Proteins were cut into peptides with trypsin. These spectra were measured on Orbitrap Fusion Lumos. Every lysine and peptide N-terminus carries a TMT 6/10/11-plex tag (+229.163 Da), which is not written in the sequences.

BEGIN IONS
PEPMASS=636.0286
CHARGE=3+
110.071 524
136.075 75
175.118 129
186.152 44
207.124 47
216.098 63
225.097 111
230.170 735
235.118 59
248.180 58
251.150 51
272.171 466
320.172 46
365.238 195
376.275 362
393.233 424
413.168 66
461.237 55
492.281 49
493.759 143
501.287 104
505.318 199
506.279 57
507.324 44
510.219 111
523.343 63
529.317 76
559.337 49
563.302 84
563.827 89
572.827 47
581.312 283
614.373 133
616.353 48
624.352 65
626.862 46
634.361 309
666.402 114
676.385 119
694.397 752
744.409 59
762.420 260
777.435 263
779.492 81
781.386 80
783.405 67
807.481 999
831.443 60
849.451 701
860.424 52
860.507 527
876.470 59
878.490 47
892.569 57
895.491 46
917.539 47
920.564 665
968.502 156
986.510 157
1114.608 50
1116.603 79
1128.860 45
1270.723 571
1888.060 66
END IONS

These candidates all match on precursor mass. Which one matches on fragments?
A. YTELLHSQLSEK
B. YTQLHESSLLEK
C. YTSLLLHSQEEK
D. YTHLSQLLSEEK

Choice C (YTSLLLHSQEEK). Totals of matched b and y ions: 3 for A, 3 for B, 14 for C and 6 for D.

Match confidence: very strong
Explained peaks:
* 110.071 = imm. H
* 136.075 = imm. Y
* 216.098 = internal SQ
* 225.097 = internal HS
* 230.170 = cleaved tag
* 251.150 = internal LH
* 365.238 = a1
* 376.275 = y1
* 393.233 = b1
* 493.759 = y6++
* 505.318 = y2
* 529.317 = b7++
* 563.302 = b3-H2O
* 563.827 = b8-H2O++
* 572.827 = b8++
* 581.312 = b3
* 616.353 = y3-H2O
* 634.361 = y3
* 666.402 = a4
* 676.385 = b4-H2O
* 694.397 = b4
* 744.409 = y4-H2O
* 762.420 = y4
* 807.481 = b5
* 831.443 = y5-H2O
* 849.451 = y5
* 892.569 = a6
* 920.564 = b6
* 968.502 = y6-H2O
* 986.510 = y6